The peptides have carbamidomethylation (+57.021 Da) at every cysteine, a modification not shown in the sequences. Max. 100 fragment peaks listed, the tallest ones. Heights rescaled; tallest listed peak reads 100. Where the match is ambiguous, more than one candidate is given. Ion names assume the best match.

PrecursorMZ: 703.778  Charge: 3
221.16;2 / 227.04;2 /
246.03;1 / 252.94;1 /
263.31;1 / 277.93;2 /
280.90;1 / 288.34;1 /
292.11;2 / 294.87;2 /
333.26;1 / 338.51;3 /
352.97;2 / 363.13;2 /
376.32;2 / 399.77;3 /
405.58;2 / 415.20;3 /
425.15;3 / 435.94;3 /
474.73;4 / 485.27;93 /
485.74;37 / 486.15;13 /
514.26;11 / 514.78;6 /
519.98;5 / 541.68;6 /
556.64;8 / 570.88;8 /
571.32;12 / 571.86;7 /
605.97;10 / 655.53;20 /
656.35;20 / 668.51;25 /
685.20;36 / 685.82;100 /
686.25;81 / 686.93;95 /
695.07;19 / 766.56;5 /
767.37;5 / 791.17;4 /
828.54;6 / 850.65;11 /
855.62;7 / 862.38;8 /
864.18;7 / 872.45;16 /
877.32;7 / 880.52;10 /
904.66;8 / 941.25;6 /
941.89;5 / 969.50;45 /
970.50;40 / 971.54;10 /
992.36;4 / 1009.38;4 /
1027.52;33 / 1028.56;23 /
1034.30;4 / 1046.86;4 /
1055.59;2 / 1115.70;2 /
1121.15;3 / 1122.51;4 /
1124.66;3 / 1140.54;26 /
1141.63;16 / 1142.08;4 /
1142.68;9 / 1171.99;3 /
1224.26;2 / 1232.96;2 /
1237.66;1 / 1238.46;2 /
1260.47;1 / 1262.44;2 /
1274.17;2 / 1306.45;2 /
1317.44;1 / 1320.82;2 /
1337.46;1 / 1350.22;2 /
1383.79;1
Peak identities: y9(2+) 485.27, b9(2+) 514.26, y10(2+) 541.68, b10(2+) 571.32, y15(2+) 828.54, y8 872.45, b8 880.52, y17(2+) 941.89, y9 969.50, b9 1027.52, b9 isotope 1028.56, b10 1140.54, b10 isotope 1141.63
Peptide call: IINIILSLFLPPVAVFLAR (99%)
PTMs: none | Protein's organism: Saccharomyces cerevisiae | Residues the ladder does not order: N3-I4, I5-L8, P12-R19

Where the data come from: Biological source: Saccharomyces cerevisiae. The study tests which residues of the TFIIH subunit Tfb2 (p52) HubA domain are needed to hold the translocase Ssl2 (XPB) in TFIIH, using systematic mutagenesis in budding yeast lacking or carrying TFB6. The sample: material: Rad3-protein A immunoprecipitate (TFIIH) from whole-cell extract; medium: CSM minus leucine; extract: IgG pull-down, TEV elution, trypsin digest. Peptides were generated by digestion with trypsin. MS instrument: Orbitrap Eclipse. Fragment m/z values are accurate only to about 0.5.